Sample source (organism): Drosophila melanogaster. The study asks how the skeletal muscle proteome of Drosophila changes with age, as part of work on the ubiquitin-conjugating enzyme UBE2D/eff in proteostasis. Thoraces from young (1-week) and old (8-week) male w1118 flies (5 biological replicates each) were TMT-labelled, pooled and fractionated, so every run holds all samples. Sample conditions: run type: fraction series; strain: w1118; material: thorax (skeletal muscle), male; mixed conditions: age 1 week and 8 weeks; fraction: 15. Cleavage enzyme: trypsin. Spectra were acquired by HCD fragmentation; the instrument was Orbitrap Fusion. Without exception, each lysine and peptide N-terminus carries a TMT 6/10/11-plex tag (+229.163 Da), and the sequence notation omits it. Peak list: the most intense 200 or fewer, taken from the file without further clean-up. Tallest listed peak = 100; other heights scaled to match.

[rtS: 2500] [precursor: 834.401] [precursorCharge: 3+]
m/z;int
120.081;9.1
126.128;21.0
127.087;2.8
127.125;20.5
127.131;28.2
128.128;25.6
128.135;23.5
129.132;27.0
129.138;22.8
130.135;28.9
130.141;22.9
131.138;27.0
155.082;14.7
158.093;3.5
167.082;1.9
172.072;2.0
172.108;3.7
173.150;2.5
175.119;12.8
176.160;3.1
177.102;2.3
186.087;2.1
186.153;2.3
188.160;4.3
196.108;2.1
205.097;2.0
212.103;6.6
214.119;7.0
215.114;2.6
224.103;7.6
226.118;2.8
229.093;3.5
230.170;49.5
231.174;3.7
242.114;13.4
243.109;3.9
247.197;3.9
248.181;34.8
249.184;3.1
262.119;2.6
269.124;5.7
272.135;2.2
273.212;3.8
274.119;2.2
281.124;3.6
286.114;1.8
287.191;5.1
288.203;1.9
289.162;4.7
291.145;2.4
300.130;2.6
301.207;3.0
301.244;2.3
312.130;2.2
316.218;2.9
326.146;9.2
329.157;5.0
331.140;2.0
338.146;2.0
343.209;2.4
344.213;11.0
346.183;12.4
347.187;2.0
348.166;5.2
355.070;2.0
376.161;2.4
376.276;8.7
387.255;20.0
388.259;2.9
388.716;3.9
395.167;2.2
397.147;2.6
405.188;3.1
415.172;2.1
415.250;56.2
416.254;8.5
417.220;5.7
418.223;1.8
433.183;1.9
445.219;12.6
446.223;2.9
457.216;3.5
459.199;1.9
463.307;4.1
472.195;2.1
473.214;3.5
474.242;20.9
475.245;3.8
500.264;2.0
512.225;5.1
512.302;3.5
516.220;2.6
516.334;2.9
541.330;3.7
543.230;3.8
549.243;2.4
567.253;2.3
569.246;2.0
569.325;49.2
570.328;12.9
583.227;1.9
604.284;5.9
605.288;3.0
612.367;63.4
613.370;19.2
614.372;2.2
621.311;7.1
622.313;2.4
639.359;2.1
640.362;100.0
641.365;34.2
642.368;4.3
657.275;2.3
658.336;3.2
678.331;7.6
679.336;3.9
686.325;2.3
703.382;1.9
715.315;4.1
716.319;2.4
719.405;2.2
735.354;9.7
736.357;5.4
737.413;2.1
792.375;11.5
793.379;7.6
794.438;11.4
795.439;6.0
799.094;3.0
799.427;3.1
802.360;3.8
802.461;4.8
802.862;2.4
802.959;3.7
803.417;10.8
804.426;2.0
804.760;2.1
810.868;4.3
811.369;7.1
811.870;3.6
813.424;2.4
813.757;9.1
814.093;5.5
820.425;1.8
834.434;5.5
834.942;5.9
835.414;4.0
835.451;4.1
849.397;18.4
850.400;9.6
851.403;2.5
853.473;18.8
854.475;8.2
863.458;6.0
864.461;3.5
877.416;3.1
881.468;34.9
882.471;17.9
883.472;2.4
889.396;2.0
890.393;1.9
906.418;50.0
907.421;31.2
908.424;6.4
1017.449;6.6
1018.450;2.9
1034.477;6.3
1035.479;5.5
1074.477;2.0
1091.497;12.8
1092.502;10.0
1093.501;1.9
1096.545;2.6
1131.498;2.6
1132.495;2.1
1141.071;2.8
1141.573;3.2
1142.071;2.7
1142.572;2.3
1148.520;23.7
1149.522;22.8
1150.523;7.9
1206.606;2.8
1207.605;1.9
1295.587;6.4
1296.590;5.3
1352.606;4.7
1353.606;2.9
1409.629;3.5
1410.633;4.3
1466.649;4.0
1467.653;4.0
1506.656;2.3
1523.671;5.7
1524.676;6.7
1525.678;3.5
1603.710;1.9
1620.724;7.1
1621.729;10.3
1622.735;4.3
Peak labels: 175.119: y1 +R; 289.162: y3 +GG; 346.183: y4 +G; 417.220: y5 +A; 474.242: y6 +G; 621.311: y7 +F; 678.331: y8 +G; 735.354: y9 +G; 792.375: y10 +G; 849.397: y11 +G; 906.418: y12 +G; 1034.477: y13 +Q; 1091.497: y14 +G; 1148.520: y15 +G; 1295.587: y16 +F; 1352.606: y17 +G; 1409.629: y18 +G; 1466.649: y19 +G; 1523.671: y20 +G; 1620.724: y21 +P; 810.868: y21++; 287.191: b1 +G; 344.213: b2 +G; 415.250: b3 +A; 512.302: b4 +P; 569.325: b5 +G; 640.362: b6 +A; 737.413: b7 +P; 794.438: b8 +G; 881.468: b9 +S; 1206.606: b14; 158.093: y1-NH3; 215.114: y2-NH3; 272.135: y3-NH3; 329.157: y4-NH3; 457.216: y6-NH3; 604.284: y7-NH3; 889.396: y12-NH3; 1017.449: y13-NH3; 1074.477: y14-NH3; 1131.498: y15-NH3; 1506.656: y20-NH3; 1603.710: y21-NH3; 802.360: y21-NH3++; 719.405: b7-H2O; 863.458: b9-H2O; 316.218: a2; 387.255: a3; 541.330: a5; 612.367: a6; 853.473: a9; 127.087: int(PG-CO); 155.082: int(PG); 172.072: int(GGG); 177.102: int(GF-CO); 186.087: int(GQ); 205.097: int(GF); 212.103: int(PGG); 224.103: int(PGS-H2O); 226.118: int(GAP); 229.093: int(GGGG); 242.114: int(PGS); 243.109: int(GGQ); 262.119: int(GGF); 269.124: int(PGGG); 300.130: int(GGQG); 326.146: int(PGGGG); 473.214: int(PGGGGF); 120.081: immonium F; 230.170: whole tag; 126.128: reporter ion; 127.125: reporter ion; 127.131: reporter ion; 128.128: reporter ion; 128.135: reporter ion; 129.132: reporter ion; 129.138: reporter ion; 130.135: reporter ion; 130.141: reporter ion; 131.138: reporter ion; 231.174: whole tag isotope; 347.187: y4 isotope; 388.259: a3 isotope; 416.254: b3 isotope; 418.223: y5 isotope; 475.245: y6 isotope; 570.328: b5 isotope; 605.288: y7-NH3 isotope; 613.370: a6 isotope; 614.372: a6 2nd isotope; 622.313: y7 isotope; 641.365: b6 isotope; 642.368: b6 2nd isotope; 679.336: y8 isotope; 736.357: y9 isotope; 793.379: y10 isotope; 795.439: b8 isotope; 802.862: y21-NH3++ isotope; 811.369: y21++ isotope; 811.870: y21++ 2nd isotope; 850.400: y11 isotope; 851.403: y11 2nd isotope; 854.475: a9 isotope; 864.461: b9-H2O isotope; 882.471: b9 isotope; 883.472: b9 2nd isotope; 890.393: y12-NH3 isotope; 907.421: y12 isotope; 908.424: y12 2nd isotope; 1018.450: y13-NH3 isotope; 1035.479: y13 isotope; 1092.502: y14 isotope; 1093.501: y14 2nd isotope; 1132.495: y15-NH3 isotope; 1149.522: y15 isotope; 1150.523: y15 2nd isotope; 1207.605: b14 isotope; 1296.590: y16 isotope; 1353.606: y17 isotope; 1410.633: y18 isotope; 1467.653: y19 isotope; 1524.676: y20 isotope; 1525.678: y20 2nd isotope; 1621.729: y21 isotope; 1622.735: y21 2nd isotope
Ranked matches:
* GGAPGAPGSPGGGGFGGQGGGGGFGAGGGR: confident, 99%
Mods: only the fixed ones
Formula: C102[13C]4H158N35[15N]O35
Backbone bonds with an ion: 28 of 29
Neutral mass: 2500.181 Da
Order not fixed by the main ion series: none